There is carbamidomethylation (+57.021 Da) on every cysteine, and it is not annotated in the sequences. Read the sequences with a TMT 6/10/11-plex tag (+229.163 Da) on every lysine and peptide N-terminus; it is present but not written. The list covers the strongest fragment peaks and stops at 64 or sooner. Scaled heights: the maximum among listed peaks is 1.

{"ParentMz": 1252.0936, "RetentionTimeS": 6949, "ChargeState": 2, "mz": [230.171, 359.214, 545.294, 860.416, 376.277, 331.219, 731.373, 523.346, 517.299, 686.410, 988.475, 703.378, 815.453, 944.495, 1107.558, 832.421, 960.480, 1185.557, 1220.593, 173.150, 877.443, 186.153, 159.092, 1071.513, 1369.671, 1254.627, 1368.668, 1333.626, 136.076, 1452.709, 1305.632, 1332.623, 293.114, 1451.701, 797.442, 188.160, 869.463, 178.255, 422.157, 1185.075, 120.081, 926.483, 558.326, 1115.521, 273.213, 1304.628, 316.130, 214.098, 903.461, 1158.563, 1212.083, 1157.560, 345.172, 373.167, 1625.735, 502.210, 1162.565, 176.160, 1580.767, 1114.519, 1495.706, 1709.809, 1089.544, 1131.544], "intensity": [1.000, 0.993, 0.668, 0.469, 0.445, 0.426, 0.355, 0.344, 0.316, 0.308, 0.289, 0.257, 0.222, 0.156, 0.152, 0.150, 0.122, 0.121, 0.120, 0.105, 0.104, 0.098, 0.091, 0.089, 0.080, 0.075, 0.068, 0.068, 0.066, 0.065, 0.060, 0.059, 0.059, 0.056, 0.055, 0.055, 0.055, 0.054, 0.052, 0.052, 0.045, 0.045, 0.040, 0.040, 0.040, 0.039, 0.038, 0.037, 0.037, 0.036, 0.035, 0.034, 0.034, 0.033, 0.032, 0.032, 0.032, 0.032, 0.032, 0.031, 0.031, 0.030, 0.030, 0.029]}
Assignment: EWWEQM(ox)NFYEEYFK
Confidence in the match: confident
Theoretical neutral mass: 2502.1608 Da; Mass error: +4.7 ppm; Bond coverage: 13 of 13; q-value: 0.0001; Organism: Desulfitobacterium hafniense; Order not fixed by the main ion series: none
Labelled peaks:
| m/z | ion |
|---|---|
| 230.171 | whole tag |
| 359.214 | b_1 |
| 545.294 | b_2 |
| 860.416 | b_4 |
| 376.277 | y_1 |
| 331.219 | a_1 |
| 731.373 | b_3 |
| 523.346 | y_2 |
| 517.299 | a_2 |
| 686.410 | y_3 |
| 988.475 | b_5 |
| 703.378 | a_3 |
| 815.453 | y_4 |
| 944.495 | y_5 |
| 1107.558 | y_6 |
| 832.421 | a_4 |
| 960.480 | a_5 |
| 1185.557 | b_7-CH4SO |
| 159.092 | imm. W |
| 1071.513 | b_6-CH4SO |
| 1369.671 | y_8 isotope |
| 1254.627 | y_7 |
| 1368.668 | y_8 |
| 1333.626 | b_8-CH4SO isotope |
| 136.076 | imm. Y |
| 1452.709 | y_9-CH4SO isotope |
| 1332.623 | b_8-CH4SO |
| 293.114 | YE internal |
| 1451.701 | y_9-CH4SO |
| 797.442 | y_4-H2O |
| 422.157 | YEE internal |
| 120.081 | imm. F |
| 926.483 | y_5-H2O |
| 316.130 | WE internal |
| 345.172 | WW-CO internal |
| 373.167 | WW internal |
| 502.210 | WWE internal |
| 1089.544 | y_6-H2O |

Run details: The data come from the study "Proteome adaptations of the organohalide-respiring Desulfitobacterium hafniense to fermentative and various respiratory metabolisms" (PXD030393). organism=Desulfitobacterium hafniense DCB-2. Cell pellets sonicated, SDS-solubilised, FASP digestion with Lys-C/trypsin, TMT10plex labelling, pooled, OFF-Gel fractionation into 12 fractions; nano RP C18 LC on Orbitrap Fusion Lumos, top-speed DDA with HCD. Conditions of this sample: strain: DCB-2; material: cells; extract: OFF-Gel peptide fraction; fraction: 01. Protease for the digest: trypsin. Instrument = Orbitrap Fusion Lumos; fragmentation = HCD.